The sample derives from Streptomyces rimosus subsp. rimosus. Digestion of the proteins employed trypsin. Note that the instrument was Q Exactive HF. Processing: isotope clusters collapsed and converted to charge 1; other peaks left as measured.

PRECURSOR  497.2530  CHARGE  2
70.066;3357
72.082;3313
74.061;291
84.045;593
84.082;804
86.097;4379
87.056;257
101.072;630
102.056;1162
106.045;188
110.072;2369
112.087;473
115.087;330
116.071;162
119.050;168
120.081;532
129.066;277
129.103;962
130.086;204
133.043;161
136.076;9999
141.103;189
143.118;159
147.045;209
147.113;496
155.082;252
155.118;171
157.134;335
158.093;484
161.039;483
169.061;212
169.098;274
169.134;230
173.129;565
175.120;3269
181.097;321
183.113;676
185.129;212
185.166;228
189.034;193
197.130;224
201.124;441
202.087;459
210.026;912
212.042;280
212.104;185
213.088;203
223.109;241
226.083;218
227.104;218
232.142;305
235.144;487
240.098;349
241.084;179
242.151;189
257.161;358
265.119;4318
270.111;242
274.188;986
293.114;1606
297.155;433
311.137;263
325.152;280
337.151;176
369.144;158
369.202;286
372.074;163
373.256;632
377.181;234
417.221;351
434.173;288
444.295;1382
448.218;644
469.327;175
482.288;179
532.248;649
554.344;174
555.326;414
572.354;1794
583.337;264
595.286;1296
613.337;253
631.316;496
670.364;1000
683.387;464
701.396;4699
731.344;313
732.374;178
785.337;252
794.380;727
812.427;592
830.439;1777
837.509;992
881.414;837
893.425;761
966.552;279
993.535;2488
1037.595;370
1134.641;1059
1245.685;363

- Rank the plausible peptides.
  YEEQAVVR (prob. 99%)

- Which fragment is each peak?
  imm(V) 72.082, imm(E-H2O) 84.045, imm(Q) 101.072, imm(E) 102.056, imm(R-NH3) 112.087, imm(Y) 136.076, y1-NH3 158.093, y1 175.120, y2-NH3 257.161, a2 265.119, y2 274.188, b2 293.114, y3 373.256, y4 444.295, y5-NH3 555.326, y5 572.354, y6-H2O 683.387, y6 701.396, y7-H2O 812.427, y7 830.439